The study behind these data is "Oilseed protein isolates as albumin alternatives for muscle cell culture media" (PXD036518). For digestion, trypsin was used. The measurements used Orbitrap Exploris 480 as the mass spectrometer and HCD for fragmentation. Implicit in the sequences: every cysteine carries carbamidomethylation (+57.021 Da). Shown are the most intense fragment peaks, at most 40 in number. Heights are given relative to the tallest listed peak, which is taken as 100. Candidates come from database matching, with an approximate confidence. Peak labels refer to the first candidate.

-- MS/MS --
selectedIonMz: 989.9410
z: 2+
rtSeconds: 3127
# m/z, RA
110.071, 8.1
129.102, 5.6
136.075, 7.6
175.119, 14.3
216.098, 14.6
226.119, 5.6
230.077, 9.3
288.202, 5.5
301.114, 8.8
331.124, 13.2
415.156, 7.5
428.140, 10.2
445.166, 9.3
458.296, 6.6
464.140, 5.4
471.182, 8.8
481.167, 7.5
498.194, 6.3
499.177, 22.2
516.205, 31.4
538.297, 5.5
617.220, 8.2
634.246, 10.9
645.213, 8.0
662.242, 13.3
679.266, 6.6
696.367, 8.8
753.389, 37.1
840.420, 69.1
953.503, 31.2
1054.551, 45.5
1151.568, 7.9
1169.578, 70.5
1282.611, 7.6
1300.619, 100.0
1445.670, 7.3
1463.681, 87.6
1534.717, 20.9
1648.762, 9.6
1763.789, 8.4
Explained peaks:
175.119,y(1) +R
288.202,y(2) +L
538.297,y(4) +SY
696.367,y(6) +GT
753.389,y(7) +G
840.420,y(8) +S
953.503,y(9) +L
1054.551,y(10) +T
1169.578,y(11) +N(+0.98)
1300.619,y(12) +M
1463.681,y(13) +Y
1534.717,y(14) +A
1648.762,y(15) +N
1763.789,y(16) +D
216.098,b(2) +TN
331.124,b(3) +D
445.166,b(4) +N
516.205,b(5) +A
679.266,b(6) +Y
1151.568,y(11)-H2O
1282.611,y(12)-H2O
1445.670,y(13)-H2O
428.140,b(4)-NH3
498.194,b(5)-H2O
499.177,b(5)-NH3
662.242,b(6)-NH3
230.077,internal ND
301.114,internal DNA
415.156,internal NDNA
136.075,immonium Y
Match: TNDNAYMN(+0.98)TLSGGTSYLR 99%
Modified residues: deamidation on N8
Formula: C82H127N23O32S
Theoretical neutral mass: 1977.8738 Da
Error: -3.2 ppm
Bond coverage: 14 of 17
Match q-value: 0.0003
Measured neutral mass: 1977.867 Da
Residues whose order the peaks leave open: T1-N2, G13-T14, S15-Y16